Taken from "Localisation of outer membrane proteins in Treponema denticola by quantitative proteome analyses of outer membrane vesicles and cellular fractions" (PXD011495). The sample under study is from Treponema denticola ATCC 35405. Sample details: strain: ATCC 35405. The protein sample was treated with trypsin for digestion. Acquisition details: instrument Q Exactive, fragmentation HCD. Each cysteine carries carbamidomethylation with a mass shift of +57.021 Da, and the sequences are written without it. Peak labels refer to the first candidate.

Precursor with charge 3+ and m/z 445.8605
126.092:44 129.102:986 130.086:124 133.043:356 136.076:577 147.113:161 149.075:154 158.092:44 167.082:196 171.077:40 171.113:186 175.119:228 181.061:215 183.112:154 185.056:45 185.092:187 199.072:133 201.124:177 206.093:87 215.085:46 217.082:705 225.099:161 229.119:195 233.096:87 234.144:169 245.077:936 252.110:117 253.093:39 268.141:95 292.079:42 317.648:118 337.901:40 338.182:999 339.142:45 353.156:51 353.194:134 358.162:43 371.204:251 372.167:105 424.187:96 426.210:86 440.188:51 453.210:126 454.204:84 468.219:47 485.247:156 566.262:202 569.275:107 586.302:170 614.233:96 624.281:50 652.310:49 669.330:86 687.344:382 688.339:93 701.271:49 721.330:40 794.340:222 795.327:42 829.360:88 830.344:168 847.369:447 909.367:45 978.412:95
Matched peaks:
  147.113 y1+ +K
  234.144 y2+ +S
  371.204 y3+ +H
  485.247 y4+ +N
  687.344 y6+ +TT
  847.369 y7+ +C
  424.187 y7++
  978.412 y8+ +M
  229.119 b2+ +ID
  358.162 b3+ +E
  129.102 y1-H2O+
  130.086 y1-NH3+
  353.194 y3-H2O+
  468.219 y4-NH3+
  669.330 y6-H2O+
  829.360 y7-H2O+
  830.344 y7-NH3+
  201.124 a2+
  440.188 p-NH3+++
  339.142 NHS internal
  353.156 TNH internal
  454.204 TTNH internal
  133.043 imm(C(cam))
Rank 1: IDEMCTTNHSK
Estimated confidence: near certain
Could also be: none
Modifications: only the fixed ones
Error: +0.1 ppm
Share of listed intensity explained: 38%
Cleavages seen: 8 of 10
From protein: DUF4954 domain-containing protein (TDE_0846, Q73PF3)
Location: 141-151
Measured neutral mass: 1334.560 Da
Stretches of unproven order: I1-D2